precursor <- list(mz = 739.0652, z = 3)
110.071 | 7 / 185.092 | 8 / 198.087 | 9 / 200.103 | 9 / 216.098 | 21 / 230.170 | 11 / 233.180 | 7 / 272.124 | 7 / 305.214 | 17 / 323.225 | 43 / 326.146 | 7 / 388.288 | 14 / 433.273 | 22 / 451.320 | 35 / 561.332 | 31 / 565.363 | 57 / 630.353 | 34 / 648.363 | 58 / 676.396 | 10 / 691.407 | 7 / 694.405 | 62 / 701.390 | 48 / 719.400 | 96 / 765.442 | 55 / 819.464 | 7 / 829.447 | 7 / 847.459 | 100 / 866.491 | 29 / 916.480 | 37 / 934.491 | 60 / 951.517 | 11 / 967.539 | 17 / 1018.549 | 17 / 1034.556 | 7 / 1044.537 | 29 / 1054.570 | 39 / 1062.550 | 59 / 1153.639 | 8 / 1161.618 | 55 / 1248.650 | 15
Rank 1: (tmtpro)-QQSAQSQVSTTAENK(tmtpro), probability 99%
Chemical formula: C79[13C]14H157N23[15N]4O34
Calculated monoisotopic mass: 2214.1737 Da
Intensity explained: 89%
Bond coverage: 14 of 14
Protein match: RNA cytidine acetyltransferase (Nat10, A6HNS0)
Position in protein: 433-447
Species: Rattus norvegicus
Neutral mass: 2214.174 Da
Residues the ladder does not order: none
Assigned peaks: 198.087 [internal-QS-H2O], 200.103 [internal-AQ], 216.098 [internal-QS], 305.214 [cleaved tag], 433.273 [b1], 451.320 [y1], 561.332 [b2], 565.363 [y2], 630.353 [b3-H2O], 648.363 [b3], 676.396 [y3-H2O], 691.407 [a4], 694.405 [y3], 701.390 [b4-H2O], 719.400 [b4], 765.442 [y4], 819.464 [a5], 829.447 [b5-H2O], 847.459 [b5], 866.491 [y5], 916.480 [b6-H2O], 934.491 [b6], 967.539 [y6], 1034.556 [a7], 1044.537 [b7-H2O], 1054.570 [y7], 1062.550 [b7], 1153.639 [y8], 1161.618 [b8], 1248.650 [b9]

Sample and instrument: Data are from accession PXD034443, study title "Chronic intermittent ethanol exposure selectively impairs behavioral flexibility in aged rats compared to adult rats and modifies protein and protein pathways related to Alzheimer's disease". The sample was sourced from Rattus norvegicus. Sample details: material: hippocampus; time: aged (70 weeks old at start); tmt mix: ethanol gavage and water gavage rats; fraction: 20. Digestion protease: trypsin. MS instrument: Q Exactive HF.